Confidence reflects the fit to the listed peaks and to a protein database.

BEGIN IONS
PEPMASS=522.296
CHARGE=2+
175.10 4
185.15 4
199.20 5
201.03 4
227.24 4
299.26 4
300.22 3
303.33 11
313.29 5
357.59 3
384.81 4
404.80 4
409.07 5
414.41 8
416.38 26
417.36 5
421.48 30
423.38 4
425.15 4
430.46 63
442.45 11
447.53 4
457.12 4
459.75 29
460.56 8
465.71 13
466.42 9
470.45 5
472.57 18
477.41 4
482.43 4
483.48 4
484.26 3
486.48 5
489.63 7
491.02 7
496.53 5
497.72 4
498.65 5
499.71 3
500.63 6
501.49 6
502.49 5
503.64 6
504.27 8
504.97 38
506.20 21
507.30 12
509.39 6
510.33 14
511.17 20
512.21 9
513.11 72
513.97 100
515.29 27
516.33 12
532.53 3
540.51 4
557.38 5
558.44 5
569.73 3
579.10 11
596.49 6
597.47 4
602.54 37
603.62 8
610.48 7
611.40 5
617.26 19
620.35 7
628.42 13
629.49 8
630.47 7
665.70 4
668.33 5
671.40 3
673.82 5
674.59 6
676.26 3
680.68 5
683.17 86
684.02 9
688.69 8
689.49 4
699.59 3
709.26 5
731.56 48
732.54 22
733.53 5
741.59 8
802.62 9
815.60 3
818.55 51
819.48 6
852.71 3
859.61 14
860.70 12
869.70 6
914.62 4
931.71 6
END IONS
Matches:
1. LAQESVIQR (confident, 99%)
PTMs: none | Share of listed intensity explained: 32% | Cleavages seen: 6 of 8 | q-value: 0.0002 | Precursor neutral mass: 1042.577 Da | Order not fixed by the main ion series: L1-A2, S5-V6
What each peak is: 513.11 (precursor-H2O(2+)), 430.46 (y7(2+)), 731.56 (y6), 602.54 (y5), 421.48 (y7-H2O(2+)), 416.38 (y3), 732.54 (y6 isotope), 859.61 (y7), 628.42 (b6), 442.45 (b4), 303.33 (y2), 741.59 (b7), 603.62 (y5 isotope), 610.48 (b6-H2O), 869.70 (b8), 313.29 (b3), 417.36 (y3 isotope)

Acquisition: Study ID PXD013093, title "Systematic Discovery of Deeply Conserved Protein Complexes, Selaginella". Origin (species): Selaginella moellendorffii. Experimental condition: run type: fraction series; material: green tissue; extract: native protein extract, size exclusion chromatography; fraction: SEC fraction 05. Enzyme used for proteolysis: trypsin. Mass spectrometer used: Orbitrap Fusion Lumos. Expect fragment mass errors of up to 0.5 m/z.